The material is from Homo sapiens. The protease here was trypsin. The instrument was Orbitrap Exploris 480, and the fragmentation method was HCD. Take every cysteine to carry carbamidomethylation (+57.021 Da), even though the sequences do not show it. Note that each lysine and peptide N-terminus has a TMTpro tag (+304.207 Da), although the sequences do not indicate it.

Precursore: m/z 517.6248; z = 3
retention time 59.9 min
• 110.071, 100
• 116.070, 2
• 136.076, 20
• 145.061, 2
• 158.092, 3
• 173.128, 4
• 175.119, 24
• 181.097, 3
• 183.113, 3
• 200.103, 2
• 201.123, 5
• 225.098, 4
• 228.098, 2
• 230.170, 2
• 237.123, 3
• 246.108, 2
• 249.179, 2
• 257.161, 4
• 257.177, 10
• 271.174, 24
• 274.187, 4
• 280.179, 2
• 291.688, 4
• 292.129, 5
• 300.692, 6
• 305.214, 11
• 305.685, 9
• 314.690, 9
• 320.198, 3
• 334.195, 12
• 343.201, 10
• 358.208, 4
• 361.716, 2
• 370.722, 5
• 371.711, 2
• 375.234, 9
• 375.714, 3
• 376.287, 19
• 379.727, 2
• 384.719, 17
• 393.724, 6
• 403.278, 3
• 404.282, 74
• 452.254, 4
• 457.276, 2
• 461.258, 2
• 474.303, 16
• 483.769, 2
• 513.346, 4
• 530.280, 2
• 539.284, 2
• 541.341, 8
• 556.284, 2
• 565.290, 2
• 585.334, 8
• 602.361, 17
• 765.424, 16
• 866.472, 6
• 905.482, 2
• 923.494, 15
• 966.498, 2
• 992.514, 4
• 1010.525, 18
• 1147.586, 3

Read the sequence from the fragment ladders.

For the precursor at m/z 517.6248 in charge state 3+, the neutral mass is 1549.853 Da.

y series read C-terminus first; origin at water plus a proton (19.018):
y1 175.119: +156.101 = R
y2 274.187: +99.068 = V
y3 375.234: +101.047 = T
y4 474.303: +99.069 = V
y5 602.361: +128.058 = Q
y6 765.424: +163.063 = Y
y7 866.472: +101.048 = T
y8 923.494: +57.022 = G
y9 1010.525: +87.031 = S
y10 1147.586: +137.061 = H
Beyond the last y ion, up to the whole peptide (MH+): 403.27 = V with the terminal +304.21

With a proton (1.007) as the starting point, the b ladder from the N-terminus reads:
b1 404.282: +403.275 = V with the terminal +304.21
b2 541.341: +137.059 = H

The peptide assignment is VHSGTYQVTVR, for which the calculated mass is 1549.854 Da.

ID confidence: firm
Interpreted peaks: y1 at 175.119 | y2 at 274.187 | y3 at 375.234 | y4 at 474.303 | y5 at 602.361 | y6 at 765.424 | y7 at 866.472 | y8 at 923.494 | y9 at 1010.525 | y10 at 1147.586 | b1 at 404.282 | b2 at 541.341 | b2 2+ at 271.174 | b3 2+ at 314.690 | b4 2+ at 343.201 | b5 2+ at 393.724 | b7 2+ at 539.284 | y1-NH3 at 158.092 | y2-NH3 at 257.161 | y3-NH3 at 358.208 | y4-NH3 at 457.276 | y5-NH3 at 585.334 | y8-H2O at 905.482 | y9-H2O at 992.514 | y10-H2O 2+ at 565.290 | b3-H2O 2+ at 305.685 | b4-H2O 2+ at 334.195 | b5-H2O 2+ at 384.719 | b7-H2O 2+ at 530.280 | a1 at 376.287 | a2 at 513.346 | int. SG at 145.061 | int. VT-CO at 173.128 | int. VT-H2O at 183.113 | int. VT at 201.123 | int. HS at 225.098 | int. SGT-H2O at 228.098 | int. SGT at 246.108 | int. YQ at 292.129 | H immonium at 110.071 | Y immonium at 136.076 | whole tag at 305.214